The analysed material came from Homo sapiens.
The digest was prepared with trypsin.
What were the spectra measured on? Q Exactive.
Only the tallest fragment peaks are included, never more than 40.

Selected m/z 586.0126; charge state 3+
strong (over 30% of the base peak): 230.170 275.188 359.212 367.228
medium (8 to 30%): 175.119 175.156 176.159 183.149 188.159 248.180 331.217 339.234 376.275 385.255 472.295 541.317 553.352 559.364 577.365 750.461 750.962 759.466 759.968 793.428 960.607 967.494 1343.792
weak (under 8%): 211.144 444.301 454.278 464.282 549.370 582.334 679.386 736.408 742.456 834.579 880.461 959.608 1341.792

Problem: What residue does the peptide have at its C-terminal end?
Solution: Lysine (K)

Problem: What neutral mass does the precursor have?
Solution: The value is 1755.016 Da, the product of (m/z − 1.00728) and 3.

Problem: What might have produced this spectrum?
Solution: (tmt)-EIS(ph)PSVTK(tmt)K(tmt)
Est. probability: 0.98

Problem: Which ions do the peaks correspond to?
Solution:
* 376.28 = y1
* 834.58 = y3
* 559.36 = y6²⁺
* 359.21 = b1
* 472.30 = b2
* 541.32 = b3-H3PO4
* 331.22 = a1
* 444.30 = a2
* 553.35 = prec-H3PO4³⁺
* 230.17 = whole tag

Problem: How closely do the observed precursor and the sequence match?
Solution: From the calculated m/z, 586.0123, an error of +0.4 ppm follows.